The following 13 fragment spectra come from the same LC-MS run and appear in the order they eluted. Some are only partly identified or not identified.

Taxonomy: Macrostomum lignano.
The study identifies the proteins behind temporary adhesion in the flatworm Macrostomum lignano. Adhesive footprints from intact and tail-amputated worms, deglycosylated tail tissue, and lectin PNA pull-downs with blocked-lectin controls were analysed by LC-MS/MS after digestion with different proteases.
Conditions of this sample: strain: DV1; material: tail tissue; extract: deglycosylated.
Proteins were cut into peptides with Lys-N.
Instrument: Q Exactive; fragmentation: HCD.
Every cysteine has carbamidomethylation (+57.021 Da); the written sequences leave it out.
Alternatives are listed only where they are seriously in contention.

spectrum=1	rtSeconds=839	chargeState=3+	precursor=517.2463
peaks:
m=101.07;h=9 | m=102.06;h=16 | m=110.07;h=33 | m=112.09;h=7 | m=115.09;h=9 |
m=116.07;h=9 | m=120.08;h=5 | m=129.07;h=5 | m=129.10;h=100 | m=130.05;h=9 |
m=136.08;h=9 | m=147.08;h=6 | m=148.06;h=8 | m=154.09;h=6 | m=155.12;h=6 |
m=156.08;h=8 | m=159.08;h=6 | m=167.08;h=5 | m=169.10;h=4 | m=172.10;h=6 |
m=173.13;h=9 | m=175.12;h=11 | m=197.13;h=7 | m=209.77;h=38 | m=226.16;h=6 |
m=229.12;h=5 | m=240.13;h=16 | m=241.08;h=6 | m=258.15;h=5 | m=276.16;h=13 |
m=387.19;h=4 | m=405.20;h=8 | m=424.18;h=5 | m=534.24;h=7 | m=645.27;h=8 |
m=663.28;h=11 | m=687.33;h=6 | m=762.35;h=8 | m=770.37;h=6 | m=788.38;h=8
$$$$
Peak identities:
102.06 immonium E
129.10 b2++
130.05 y1-H2O
148.06 y1
229.12 int(VE)
258.15 y2-H2O
276.16 y2
387.19 y3-H2O
405.20 y3
534.24 y4
645.27 y5-H2O
663.28 y5
687.33 b6
762.35 y6
770.37 b7-H2O
788.38 b7
Possible sequences:
#1 KKDEDATVEEEKE 99%
Mods: none
Elemental formula: C63H104N16O29
Observed mass: 1548.717 Da

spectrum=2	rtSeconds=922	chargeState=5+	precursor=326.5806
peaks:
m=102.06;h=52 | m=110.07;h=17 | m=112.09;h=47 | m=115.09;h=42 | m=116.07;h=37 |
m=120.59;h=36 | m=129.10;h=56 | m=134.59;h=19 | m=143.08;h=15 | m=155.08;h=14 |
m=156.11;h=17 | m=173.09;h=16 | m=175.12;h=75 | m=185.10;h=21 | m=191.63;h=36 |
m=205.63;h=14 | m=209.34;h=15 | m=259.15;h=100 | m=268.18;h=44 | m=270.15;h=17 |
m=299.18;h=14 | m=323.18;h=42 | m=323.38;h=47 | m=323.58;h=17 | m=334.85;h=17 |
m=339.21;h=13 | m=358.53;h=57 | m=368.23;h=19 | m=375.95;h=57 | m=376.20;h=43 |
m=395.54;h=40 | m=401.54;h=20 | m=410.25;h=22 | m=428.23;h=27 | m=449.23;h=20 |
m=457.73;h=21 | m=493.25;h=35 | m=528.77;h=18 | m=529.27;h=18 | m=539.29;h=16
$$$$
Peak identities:
102.06 immonium E
112.09 immonium R-NH3
115.09 int(AA-CO)
134.59 b2-NH3++
143.08 int(AA)
175.12 y1
205.63 b4-NH3++
259.15 y3++
268.18 b2-NH3
270.15 b5-NH3++
299.18 int(RAA)
323.18 parent-NH3^5
323.38 parent-NH3^5 isotope
323.58 parent-NH3^5 2nd isotope
334.85 y7+++
339.21 b3-NH3
358.53 y8+++
401.54 y9+++
410.25 b4-NH3
428.23 int(RAAE)
457.73 y6-NH3++
493.25 y7-NH3++
528.77 y8-NH3++
529.27 y8-NH3++ isotope
539.29 b5-NH3
Possible sequences:
#1 KRAAEAAEREWRR 90%
Mods: none
Elemental formula: C68H113N27O20
Observed mass: 1627.867 Da

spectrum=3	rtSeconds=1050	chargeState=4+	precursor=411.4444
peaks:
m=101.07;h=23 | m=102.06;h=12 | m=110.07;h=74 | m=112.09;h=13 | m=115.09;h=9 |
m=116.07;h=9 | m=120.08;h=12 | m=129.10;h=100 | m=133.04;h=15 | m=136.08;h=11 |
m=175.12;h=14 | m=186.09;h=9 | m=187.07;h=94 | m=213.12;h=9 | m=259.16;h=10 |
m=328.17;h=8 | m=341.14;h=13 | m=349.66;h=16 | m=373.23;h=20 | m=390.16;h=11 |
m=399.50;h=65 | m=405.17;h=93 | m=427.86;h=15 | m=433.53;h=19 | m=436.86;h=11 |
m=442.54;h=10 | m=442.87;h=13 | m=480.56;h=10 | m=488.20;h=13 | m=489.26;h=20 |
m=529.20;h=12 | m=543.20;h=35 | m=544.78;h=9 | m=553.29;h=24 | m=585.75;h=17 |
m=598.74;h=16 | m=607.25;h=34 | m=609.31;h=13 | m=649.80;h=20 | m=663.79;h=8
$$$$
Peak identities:
101.07 immonium Q
102.06 immonium E
110.07 immonium H
112.09 immonium R-NH3
133.04 immonium C(cam)
186.09 y2-H2O
187.07 y2-NH3
328.17 int(GNR)
405.17 b10+++
442.87 b11+++
480.56 b12+++
488.20 int(CGNR)
529.20 b9++
598.74 b10-NH3++
607.25 b10++
663.79 b11++
Possible sequences:
#1 KGNECHCGNRILQG 90%
Mods: only the fixed ones
Elemental formula: C64H107N25O22S2
Observed mass: 1641.748 Da

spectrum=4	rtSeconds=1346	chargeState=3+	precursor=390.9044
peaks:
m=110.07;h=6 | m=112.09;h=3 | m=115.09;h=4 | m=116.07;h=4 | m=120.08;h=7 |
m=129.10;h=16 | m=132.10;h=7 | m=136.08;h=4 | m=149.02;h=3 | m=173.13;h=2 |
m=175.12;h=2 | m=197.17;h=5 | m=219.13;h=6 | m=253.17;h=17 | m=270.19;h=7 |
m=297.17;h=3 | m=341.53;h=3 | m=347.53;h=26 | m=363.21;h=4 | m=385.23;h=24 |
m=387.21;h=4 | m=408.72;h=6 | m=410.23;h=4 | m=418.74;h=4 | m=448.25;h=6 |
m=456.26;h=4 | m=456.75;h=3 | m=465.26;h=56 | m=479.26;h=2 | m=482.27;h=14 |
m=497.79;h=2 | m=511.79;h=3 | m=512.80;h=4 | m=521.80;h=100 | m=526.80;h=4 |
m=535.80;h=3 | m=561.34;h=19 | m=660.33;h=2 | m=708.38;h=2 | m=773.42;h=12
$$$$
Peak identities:
112.09 immonium R-NH3
132.10 y1
219.13 y2
270.19 int(IR)
297.17 b5-NH3++
385.23 parent-NH3+++
387.21 y7++
418.74 b7-NH3++
456.26 y8-H2O++
456.75 y8-NH3++
465.26 y8++
482.27 int(IRPD)
511.79 b9-NH3++
512.80 y9-H2O++
521.80 y9++
561.34 y5
773.42 y7
Possible sequences:
#1 KIRPDSRVSL 99%
Mods: none
Elemental formula: C50H91N17O15
Observed mass: 1169.691 Da

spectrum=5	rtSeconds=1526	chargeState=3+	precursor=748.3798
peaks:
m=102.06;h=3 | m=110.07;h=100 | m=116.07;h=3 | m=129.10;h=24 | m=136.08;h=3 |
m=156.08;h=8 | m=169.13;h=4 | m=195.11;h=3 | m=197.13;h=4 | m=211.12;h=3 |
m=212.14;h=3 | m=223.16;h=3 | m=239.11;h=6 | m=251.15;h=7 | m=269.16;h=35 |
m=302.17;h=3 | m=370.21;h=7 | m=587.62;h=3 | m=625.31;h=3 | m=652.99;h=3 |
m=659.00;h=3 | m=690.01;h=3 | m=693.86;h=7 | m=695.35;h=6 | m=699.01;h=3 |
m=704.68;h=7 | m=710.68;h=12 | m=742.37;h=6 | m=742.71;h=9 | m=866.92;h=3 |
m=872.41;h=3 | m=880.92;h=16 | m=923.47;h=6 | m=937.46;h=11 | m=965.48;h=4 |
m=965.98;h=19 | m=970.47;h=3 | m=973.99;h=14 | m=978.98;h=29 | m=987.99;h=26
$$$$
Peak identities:
102.06 immonium E
110.07 immonium H
211.12 int(TH-CO)
239.11 int(TH)
251.15 y2-H2O
269.16 y2
370.21 y3
693.86 b12++
742.37 parent-H2O+++
742.71 parent-NH3+++
872.41 b15-NH3++
880.92 b15++
937.46 b16++
978.98 b17-H2O++
987.99 b17++
Possible sequences:
#1 KVQEARTSNTRDNMELTHL 60%
#2 none of these 40%
Observed mass: 2242.118 Da

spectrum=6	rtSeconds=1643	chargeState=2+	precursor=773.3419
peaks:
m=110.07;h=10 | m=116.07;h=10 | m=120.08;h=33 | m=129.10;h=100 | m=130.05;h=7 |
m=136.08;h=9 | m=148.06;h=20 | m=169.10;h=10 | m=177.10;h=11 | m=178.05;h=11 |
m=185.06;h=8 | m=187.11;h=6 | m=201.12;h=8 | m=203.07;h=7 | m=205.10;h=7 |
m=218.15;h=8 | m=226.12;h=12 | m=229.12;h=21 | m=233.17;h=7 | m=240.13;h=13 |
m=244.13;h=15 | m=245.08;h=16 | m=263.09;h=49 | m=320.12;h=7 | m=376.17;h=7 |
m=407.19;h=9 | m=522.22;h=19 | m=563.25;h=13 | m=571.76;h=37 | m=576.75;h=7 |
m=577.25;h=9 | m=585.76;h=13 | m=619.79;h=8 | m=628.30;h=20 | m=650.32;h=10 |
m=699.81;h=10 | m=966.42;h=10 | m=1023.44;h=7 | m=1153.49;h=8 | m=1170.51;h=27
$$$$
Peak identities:
120.08 immonium F
130.05 y1-H2O
136.08 immonium Y
148.06 y1
177.10 int(GF-CO)
185.06 int(SD-H2O)
201.12 int(ID-CO)
203.07 int(SD)
205.10 int(GF)
226.12 b2-H2O
229.12 int(ID)
244.13 b2
245.08 y2-H2O
263.09 y2
320.12 int(DGF)
376.17 y3
407.19 b3
522.22 b4
576.75 b10-H2O++
577.25 b10-NH3++
585.76 b10++
650.32 b5
699.81 b12++
966.42 b8
1023.44 b9
1153.49 b10-NH3
1170.51 b10
Possible sequences:
#1 KDYDKNSDGFIDE 99%
Mods: none
Elemental formula: C66H96N16O27
Species: Macrostomum lignano
Observed mass: 1544.669 Da

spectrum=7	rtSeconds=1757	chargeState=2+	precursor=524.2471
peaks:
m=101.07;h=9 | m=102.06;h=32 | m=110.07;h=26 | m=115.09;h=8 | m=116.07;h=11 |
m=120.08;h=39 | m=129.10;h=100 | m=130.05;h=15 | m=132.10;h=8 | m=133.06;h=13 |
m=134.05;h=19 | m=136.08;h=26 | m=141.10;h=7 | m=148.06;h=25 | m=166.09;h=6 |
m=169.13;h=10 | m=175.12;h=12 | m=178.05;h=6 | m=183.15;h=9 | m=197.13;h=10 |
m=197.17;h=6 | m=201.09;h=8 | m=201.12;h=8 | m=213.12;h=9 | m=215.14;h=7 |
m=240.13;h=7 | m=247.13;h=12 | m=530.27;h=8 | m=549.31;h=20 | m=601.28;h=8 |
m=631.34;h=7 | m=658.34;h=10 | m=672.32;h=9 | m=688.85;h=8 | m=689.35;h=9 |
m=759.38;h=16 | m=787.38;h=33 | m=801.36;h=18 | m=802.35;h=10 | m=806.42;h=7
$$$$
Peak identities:
102.06 immonium E
134.05 y1
240.13 b2-H2O
247.13 y2
601.28 b5
672.32 b6
801.36 b7
Possible sequences:
#1 KEDLDAELD 90%
Mods: none
Elemental formula: C43H70N10O20
Observed mass: 1046.480 Da

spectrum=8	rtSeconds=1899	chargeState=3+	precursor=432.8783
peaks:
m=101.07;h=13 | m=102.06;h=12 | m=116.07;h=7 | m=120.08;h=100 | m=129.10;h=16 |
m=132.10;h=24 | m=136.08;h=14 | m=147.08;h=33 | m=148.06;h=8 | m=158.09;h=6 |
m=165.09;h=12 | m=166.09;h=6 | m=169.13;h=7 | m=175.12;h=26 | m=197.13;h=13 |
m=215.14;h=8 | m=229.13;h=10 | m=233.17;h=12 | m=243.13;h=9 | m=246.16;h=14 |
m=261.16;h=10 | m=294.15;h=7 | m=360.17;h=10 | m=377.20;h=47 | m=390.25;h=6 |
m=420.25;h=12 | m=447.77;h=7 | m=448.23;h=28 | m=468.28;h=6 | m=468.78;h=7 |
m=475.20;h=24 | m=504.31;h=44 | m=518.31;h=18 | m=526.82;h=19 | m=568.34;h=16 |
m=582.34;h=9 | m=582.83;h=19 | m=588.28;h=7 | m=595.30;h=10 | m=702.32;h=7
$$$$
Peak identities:
120.08 immonium F
158.09 y1-NH3
175.12 y1
229.13 y2-NH3
246.16 y2
360.17 b3
377.20 y3
448.23 y4
475.20 b4
588.28 b5
595.30 y5
702.32 b6
Possible sequences:
#1 KACDLNFAMAR 99%
Mods: only the fixed ones
Elemental formula: C54H89N17O16S2
Observed mass: 1295.613 Da

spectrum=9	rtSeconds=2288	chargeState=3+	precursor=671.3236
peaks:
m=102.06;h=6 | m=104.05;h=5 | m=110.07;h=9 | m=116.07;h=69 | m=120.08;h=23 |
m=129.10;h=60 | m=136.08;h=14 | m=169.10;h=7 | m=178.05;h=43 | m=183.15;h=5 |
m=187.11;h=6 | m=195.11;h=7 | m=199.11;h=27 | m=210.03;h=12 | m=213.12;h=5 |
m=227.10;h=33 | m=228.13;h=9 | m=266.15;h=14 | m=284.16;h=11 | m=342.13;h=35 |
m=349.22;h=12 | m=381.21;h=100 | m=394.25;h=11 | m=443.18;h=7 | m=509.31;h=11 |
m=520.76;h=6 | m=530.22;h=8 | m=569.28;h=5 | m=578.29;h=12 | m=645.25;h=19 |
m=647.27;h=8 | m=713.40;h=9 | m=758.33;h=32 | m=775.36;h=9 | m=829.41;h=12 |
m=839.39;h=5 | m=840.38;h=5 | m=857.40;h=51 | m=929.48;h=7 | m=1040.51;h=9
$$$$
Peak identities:
102.06 immonium E
116.07 y1
120.08 immonium F
169.10 b2-NH3
187.11 y2
195.11 int(PP)
199.11 int(PE-CO)
227.10 int(PE)
266.15 y3-H2O
284.16 y3
342.13 int(PED)
381.21 y4
394.25 int(KPPA)
443.18 int(PEDT)
509.31 y5
520.76 y10-H2O++
530.22 b5
569.28 y11-H2O++
578.29 y11++
645.25 b6
647.27 int(PEDTGF)
713.40 y7
758.33 b7
829.41 a8
839.39 b8-H2O
840.38 b8-NH3
857.40 b8
929.48 y9
1040.51 y10-H2O
Possible sequences:
#1 KGDNDDLVPEDTGFKPPAP 99%
Mods: none
Elemental formula: C88H134N22O32
Observed mass: 2010.949 Da

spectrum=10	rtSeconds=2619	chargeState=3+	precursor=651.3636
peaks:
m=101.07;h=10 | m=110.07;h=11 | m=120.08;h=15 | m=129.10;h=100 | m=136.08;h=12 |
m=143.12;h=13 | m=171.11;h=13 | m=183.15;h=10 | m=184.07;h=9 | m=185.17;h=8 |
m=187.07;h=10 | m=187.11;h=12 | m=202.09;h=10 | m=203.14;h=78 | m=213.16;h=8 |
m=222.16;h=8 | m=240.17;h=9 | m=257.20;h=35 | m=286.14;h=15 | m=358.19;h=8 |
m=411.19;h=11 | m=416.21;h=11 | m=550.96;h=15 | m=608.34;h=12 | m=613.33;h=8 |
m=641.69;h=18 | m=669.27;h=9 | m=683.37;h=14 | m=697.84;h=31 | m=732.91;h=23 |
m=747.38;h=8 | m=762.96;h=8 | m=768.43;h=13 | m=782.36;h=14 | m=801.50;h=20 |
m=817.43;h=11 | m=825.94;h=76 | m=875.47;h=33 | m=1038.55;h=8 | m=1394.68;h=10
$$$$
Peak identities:
101.07 immonium Q
129.10 b2++
143.12 int(AV-CO)
171.11 int(AV)
185.17 int(VL-CO)
187.07 int(AD)
203.14 y2
213.16 int(VL)
240.17 b2-NH3
257.20 b2
286.14 int(VAD)
411.19 int(PPTD)
669.27 int(PPTDEE)
683.37 b12++
732.91 b13++
768.43 b14++
817.43 b15-NH3++
825.94 b15++
875.47 b16++
1038.55 b9
Possible sequences:
#1 KKPPTDEEIKQAVADVLA 90%
Mods: none
Elemental formula: C86H146N22O29
Observed mass: 1951.069 Da

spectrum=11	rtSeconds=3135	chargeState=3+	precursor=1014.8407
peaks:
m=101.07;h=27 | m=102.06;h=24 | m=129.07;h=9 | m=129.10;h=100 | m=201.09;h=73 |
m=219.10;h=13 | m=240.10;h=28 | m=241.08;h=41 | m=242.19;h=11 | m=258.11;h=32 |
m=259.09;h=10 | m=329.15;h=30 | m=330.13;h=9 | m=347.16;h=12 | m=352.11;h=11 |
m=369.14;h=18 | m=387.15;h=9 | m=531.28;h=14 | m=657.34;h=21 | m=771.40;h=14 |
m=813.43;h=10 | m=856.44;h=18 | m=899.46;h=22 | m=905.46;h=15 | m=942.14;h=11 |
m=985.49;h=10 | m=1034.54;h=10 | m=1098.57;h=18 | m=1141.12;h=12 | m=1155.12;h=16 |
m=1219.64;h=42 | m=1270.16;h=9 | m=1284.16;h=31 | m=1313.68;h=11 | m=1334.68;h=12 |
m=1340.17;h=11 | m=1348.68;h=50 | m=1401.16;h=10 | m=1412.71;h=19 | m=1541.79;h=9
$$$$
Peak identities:
101.07 immonium Q
102.06 immonium E
201.09 y2-H2O
219.10 y2
240.10 int(EQ-H2O)
241.08 int(EE-H2O)
242.19 b2
258.11 int(EQ)
259.09 int(EE)
329.15 y3-H2O
330.13 y3-NH3
347.16 y3
369.14 int(EEQ-H2O)
387.15 int(EEQ)
531.28 b5
657.34 b12++
771.40 b14++
1034.54 b18++
1098.57 b19++
1155.12 b20++
1219.64 b21++
1284.16 b22++
1313.68 b12
1340.17 b23-NH3++
1348.68 b23++
1401.16 y24++
1412.71 b24++
1541.79 b14
Possible sequences:
#1 KLSSDVRNLNADLDQIREQLEEEQEA 90%
Mods: none
Elemental formula: C125H208N38O50
Observed mass: 3041.500 Da

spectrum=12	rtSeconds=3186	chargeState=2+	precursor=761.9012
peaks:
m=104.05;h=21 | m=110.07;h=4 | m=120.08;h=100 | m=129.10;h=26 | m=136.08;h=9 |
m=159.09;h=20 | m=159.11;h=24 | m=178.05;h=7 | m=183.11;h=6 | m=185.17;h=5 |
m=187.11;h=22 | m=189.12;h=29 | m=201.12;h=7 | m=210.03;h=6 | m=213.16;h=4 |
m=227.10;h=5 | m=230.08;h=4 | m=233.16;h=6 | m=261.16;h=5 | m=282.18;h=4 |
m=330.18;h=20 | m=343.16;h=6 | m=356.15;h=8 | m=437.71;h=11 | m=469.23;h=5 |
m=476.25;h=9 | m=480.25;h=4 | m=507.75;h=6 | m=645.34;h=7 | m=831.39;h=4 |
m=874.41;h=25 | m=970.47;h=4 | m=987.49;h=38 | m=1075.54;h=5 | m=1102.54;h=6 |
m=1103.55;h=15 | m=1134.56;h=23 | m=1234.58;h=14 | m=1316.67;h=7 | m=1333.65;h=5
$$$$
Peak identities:
104.05 immonium M
120.08 immonium F
159.11 int(SV-CO)
183.11 int(LS-H2O)
187.11 int(SV)
189.12 y2
201.12 int(LS)
230.08 int(ND)
233.16 int(LF-CO)
261.16 int(LF)
343.16 int(NDL)
437.71 b8++
645.34 b6
874.41 b8
970.47 b9-NH3
987.49 b9
1134.56 b10
1316.67 b12-H2O
Possible sequences:
#1 KTAMNVNDLFLSVA 90%
Mods: none
Elemental formula: C67H111N17O21S
Observed mass: 1521.788 Da

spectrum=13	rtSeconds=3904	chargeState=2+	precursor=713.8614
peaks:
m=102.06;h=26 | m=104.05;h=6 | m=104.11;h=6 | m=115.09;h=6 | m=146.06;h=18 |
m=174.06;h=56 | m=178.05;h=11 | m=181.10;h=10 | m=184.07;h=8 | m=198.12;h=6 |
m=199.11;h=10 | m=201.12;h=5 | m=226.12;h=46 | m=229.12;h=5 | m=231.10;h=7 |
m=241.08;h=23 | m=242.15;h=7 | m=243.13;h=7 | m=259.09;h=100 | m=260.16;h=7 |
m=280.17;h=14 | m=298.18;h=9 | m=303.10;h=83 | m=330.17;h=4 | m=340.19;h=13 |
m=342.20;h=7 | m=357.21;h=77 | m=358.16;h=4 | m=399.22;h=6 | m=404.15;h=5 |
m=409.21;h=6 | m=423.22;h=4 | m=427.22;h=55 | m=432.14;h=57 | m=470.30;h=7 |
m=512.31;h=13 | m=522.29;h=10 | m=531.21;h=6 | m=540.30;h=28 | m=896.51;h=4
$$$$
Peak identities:
102.06 immonium E
104.05 immonium M
146.06 a1
174.06 b1
181.10 int(PT-H2O)
198.12 int(PQ-CO)
199.11 int(PT)
201.12 int(TV)
226.12 int(PQ)
229.12 int(EV)
231.10 int(EE-CO)
241.08 int(EE-H2O)
242.15 y2-H2O
243.13 y2-NH3
259.09 int(EE)
260.16 y2
280.17 int(VPT-H2O)
298.18 int(VPT)
303.10 b2
330.17 int(TVE)
340.19 y3-NH3
342.20 int(VEL)
357.21 y3
358.16 int(EEV)
404.15 a3
427.22 int(EVPT)
432.14 b3
470.30 y4
531.21 b4
540.30 int(PTVEL)
896.51 y8
Possible sequences:
#1 [Acetyl]-MEEVPTVELPQI 99%
Mods: acetylation on the N-terminus
Elemental formula: C63H103N13O22S
Observed mass: 1425.708 Da